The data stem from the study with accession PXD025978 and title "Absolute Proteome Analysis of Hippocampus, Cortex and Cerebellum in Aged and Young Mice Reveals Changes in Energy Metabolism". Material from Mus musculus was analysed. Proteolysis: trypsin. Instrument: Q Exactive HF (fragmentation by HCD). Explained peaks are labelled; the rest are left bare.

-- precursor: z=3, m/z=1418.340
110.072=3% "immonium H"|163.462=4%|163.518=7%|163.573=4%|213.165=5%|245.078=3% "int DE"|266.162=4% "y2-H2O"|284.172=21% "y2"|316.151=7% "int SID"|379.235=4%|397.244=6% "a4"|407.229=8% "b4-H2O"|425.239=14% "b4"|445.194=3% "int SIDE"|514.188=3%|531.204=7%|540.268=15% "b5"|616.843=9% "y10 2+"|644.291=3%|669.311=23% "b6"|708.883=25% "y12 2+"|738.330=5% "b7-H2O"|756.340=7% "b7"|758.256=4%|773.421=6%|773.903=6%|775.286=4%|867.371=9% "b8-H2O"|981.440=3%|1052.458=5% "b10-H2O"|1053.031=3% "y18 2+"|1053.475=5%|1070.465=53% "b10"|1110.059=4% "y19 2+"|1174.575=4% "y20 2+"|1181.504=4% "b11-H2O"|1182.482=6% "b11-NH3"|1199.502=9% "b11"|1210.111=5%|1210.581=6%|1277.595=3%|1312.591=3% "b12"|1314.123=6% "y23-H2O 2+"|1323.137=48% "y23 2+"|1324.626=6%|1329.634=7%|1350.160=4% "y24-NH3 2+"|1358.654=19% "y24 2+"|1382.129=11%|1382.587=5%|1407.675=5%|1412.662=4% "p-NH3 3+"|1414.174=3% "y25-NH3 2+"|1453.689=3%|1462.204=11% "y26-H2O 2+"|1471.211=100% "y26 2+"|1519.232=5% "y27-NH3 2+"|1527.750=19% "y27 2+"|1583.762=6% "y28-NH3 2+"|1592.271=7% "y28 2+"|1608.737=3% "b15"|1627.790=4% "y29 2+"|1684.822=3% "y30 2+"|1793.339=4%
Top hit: (pyro)-QISIDESENAELPQAPEAENSTEELEPSPPLRQLEDHK
Chance of being right: 90%
Alternative assignments: nothing close
PTMs: cyclisation to pyroglutamate on the N-terminus
Elemental formula: C180H282N48O71
Matched intensity: 80%
Backbone bonds with an ion: 17 of 37
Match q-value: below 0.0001
Protein: Isoform 3 of Inositol 1,4,5-trisphosphate-gated calcium channel ITPR1 (Itpr1, P11881-3)
Location: 1692-1729
Neutral mass: 4251.998 Da
Order not shown by the fragments: Q1-I4, P13-Q14, P16-A18, S21-E26, P27-S28, P29-D36, H37-K38